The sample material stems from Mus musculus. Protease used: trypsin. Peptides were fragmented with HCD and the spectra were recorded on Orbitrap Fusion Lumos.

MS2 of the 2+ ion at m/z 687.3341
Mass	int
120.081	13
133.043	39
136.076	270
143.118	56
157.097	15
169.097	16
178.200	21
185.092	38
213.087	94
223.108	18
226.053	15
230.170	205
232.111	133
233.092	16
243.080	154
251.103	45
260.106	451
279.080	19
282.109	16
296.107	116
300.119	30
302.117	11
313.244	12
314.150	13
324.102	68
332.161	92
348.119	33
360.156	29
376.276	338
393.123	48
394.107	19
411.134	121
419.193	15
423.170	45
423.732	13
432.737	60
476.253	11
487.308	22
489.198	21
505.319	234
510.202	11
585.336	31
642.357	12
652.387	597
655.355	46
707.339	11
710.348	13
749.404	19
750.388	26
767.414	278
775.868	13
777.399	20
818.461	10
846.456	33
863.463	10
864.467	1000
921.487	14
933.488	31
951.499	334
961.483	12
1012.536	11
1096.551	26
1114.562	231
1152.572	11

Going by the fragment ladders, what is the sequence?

A precursor at m/z 687.3341 with charge 2+ means a neutral mass of 1372.654 Da.

y series (read from the C-terminus; start 19.018, water plus a proton):
y1 376.276: +357.258 = K(+229.16)
y2 505.319: +129.043 = E
y3 652.387: +147.068 = F
y4 767.414: +115.027 = D
y5 864.467: +97.053 = P
y6 951.499: +87.032 = S
y7 1114.562: +163.063 = Y
MH+ - last y ion: 259.10 = a gap (could be C(+57.02) + V, or M + Q, in either order)

In the b series, reading runs from the N-terminus and begins at a proton (1.007):
b2 260.106: +259.099 = a gap (could be C(+57.02) + V, or M + Q, in either order)
b3 423.170: +163.064 = Y
b4 510.202: +87.032 = S

Together the steps give {259.099}YSPDFEK[+229.1629], with each open stretch written as its mass.

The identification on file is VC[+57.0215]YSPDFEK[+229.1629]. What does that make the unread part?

- VC[+57.0215]: calculated 259.099, observed 259.099
Whole peptide: calculated 1372.654 Da, measured 1372.654.

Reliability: 99%
Marked peaks:
Imm-F 120.081
Imm-C(cam) 133.043
Imm-Y 136.076
int SP-CO 157.097
int SP 185.092
int PD 213.087
int YS-CO 223.108
whole tag 230.170
a2 232.111
int YS-H2O 233.092
int YS 251.103
b2 260.106
int SPD-H2O 282.109
int C[+57.0215]Y-CO 296.107
int SPD 300.119
int C[+57.0215]Y 324.102
int PDF 360.156
y1 376.276
int C[+57.0215]YS-H2O 393.123
int C[+57.0215]YS 411.134
b3 423.170
y5-H2O++ 423.732
y5++ 432.737
y6++ 476.253
y2-H2O 487.308
int PDFE 489.198
y2 505.319
b4 510.202
y3 652.387
y4-H2O 749.404
y4-NH3 750.388
y4 767.414
y5-H2O 846.456
y5 864.467
y6-H2O 933.488
y6 951.499
y7-H2O 1096.551
y7 1114.562